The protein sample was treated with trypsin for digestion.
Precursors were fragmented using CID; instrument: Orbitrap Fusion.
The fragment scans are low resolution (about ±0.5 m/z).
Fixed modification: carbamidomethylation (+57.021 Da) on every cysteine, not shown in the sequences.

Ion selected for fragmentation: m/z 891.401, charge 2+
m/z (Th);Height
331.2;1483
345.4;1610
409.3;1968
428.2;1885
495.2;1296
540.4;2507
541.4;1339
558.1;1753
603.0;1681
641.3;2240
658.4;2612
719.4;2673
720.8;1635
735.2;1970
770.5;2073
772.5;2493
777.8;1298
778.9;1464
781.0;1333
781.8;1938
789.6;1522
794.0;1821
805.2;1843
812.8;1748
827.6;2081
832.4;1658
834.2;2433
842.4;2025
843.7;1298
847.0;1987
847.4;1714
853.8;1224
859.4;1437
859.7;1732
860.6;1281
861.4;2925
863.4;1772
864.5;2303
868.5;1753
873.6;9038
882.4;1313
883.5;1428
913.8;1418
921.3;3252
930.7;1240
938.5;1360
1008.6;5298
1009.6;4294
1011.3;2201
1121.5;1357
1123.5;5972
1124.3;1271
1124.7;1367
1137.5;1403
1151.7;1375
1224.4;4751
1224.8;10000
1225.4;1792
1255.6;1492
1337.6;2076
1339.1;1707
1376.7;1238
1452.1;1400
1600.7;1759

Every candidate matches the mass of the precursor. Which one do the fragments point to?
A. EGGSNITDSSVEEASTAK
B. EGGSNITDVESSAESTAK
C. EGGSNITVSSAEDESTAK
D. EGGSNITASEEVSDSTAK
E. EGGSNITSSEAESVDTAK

A

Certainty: almost certain, 99%
Assignments: b(4) = 331.2 | b(5)-NH3 = 428.2 | b(6) = 558.1 | b(7)-H2O = 641.3 | y(7) = 735.2 | y(8) = 834.2 | b(9) = 861.4 | precursor-H2O(2+) = 882.4 | y(9) = 921.3 | y(10) = 1008.6 | y(10) M+1 = 1009.6 | y(11) = 1123.5 | y(12) = 1224.8 | y(13) = 1337.6 | b(14) = 1376.7